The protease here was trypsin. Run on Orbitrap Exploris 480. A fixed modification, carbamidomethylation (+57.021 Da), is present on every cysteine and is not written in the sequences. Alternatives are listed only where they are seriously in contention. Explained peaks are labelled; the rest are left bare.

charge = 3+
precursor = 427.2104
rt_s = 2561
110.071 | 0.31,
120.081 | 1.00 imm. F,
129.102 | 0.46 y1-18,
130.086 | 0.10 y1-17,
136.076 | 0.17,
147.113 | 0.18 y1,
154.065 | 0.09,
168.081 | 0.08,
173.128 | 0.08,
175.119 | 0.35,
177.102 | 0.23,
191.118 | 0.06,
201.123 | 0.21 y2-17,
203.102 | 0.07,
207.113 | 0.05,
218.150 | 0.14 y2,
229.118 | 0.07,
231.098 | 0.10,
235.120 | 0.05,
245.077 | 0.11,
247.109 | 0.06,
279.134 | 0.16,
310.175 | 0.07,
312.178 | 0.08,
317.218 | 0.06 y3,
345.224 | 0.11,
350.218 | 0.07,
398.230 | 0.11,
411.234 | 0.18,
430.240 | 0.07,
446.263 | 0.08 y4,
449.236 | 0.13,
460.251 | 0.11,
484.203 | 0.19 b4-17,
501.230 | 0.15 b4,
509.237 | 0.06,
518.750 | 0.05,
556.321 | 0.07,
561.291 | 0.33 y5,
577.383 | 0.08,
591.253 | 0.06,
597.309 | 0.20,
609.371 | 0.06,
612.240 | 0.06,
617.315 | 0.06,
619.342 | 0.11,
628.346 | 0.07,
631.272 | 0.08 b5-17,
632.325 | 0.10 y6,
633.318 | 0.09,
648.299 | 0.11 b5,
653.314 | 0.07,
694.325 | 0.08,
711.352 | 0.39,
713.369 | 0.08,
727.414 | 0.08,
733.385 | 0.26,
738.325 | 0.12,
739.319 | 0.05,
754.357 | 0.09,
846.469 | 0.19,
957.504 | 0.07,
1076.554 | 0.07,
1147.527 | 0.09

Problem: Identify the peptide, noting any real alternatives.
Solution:
* KEENFADEVAK 0.99

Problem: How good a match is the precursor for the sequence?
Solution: Taking 427.2103 as the calculated m/z, the error equals +0.1 ppm.

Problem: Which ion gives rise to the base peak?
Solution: The identity of the m/z 120.081 peak is imm. F: the immonium ion of phenylalanine.

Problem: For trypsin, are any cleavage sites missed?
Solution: 1, located after K1.

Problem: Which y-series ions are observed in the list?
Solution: y1, y2, y3, y4, y5 and y6.